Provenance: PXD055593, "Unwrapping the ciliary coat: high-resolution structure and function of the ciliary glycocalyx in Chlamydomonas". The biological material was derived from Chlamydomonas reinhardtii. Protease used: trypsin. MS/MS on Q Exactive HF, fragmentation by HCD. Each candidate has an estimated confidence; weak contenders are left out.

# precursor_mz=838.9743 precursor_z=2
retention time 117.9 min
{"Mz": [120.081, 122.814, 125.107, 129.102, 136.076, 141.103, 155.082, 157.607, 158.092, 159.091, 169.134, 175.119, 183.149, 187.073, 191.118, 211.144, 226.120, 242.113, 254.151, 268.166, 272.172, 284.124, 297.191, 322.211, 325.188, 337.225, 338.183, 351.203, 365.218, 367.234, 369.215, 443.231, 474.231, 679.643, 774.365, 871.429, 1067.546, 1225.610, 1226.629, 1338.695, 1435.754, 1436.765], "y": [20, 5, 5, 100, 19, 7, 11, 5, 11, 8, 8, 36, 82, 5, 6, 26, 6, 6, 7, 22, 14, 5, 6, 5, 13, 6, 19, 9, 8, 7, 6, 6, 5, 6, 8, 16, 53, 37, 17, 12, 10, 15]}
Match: LKPIGTPVGAYLEYR (very high)
PTMs: none
Chemical formula: C79H125N19O21
Theoretical neutral mass: 1675.9297 Da
Intensity explained: 41%
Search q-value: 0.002
Order not shown by the fragments: L1-K2, G5-T6, P7-V8, G9-E13
Fragment assignments: 136.076 Y immonium, 158.092 y(1)-NH3, 175.119 y(1), 254.151 int. PVG, 268.166 int. PIG, 322.211 b(3)-NH3, 325.188 int. PVGA, 338.183 y(2), 369.215 int. PIGT, 871.429 y(7), 1067.546 y(9), 1225.610 y(11), 1338.695 y(12), 1435.754 y(13), 1436.765 y(13) 13C